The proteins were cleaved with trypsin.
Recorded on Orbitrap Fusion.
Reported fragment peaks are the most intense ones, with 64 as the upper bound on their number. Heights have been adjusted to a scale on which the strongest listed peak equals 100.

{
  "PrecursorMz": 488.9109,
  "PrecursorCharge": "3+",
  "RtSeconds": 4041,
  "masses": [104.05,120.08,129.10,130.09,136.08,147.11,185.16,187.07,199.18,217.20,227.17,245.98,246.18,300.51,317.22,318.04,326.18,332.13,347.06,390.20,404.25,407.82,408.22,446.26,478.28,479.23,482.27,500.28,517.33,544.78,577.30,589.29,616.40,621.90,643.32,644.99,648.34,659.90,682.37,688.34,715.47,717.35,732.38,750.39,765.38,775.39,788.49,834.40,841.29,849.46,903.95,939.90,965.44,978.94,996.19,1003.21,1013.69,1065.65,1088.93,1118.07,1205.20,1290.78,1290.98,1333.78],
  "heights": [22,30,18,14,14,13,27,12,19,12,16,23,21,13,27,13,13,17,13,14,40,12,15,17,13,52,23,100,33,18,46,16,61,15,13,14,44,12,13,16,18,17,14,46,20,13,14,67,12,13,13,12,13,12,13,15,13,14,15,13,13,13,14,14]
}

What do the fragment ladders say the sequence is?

Precursor (3+) at m/z 488.9109: neutral mass 1463.711 Da.

y ions read from the C-terminal end; the starting point is water plus a proton (19.018):
y1 147.11: +128.09 = K
y2 246.18: +99.07 = V
y3 317.22: +71.04 = A
y4 446.26: +129.04 = E
y5 577.30: +131.04 = M
y6 648.34: +71.04 = A
y? 834.40: +186.06 = a gap that may be W, or A + D, or E + G (this step gives no order)
y? 965.44: +131.04 = M
Between the last y ion and the whole peptide (MH+): 499.28 = an unresolved gap

Starting from a proton (1.007), the b series reads from the N-terminus:
b? 500.28: +499.27 = an unresolved gap
b? 688.34: +188.06 = a gap that may be G + M, or S + T (this step gives no order)

The complement of y 834.40 lies 57.01 from b 688.34: G
The complement of y 648.34 lies 129.05 from b 688.34: E

So far the sequence reads (499.27 Da)MGEAMEAVK, with masses in place of the unread parts.

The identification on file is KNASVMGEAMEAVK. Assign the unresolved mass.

KNASV accounts for the 499.27 gap (calc. 499.275).
Calculated mass 1463.711 Da; observed 1463.711 Da.

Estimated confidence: high
Peak assignments: {"b5": 500.28, "y8": 834.40, "y5": 577.30, "y6": 648.34, "y3": 317.22, "b5-H2O": 482.27, "imm. M": 104.05, "y2": 246.18, "y1-H2O": 129.10, "y4": 446.26, "internal-EAM": 332.13, "b7": 688.34, "y1-NH3": 130.09, "y1": 147.11, "y9": 965.44}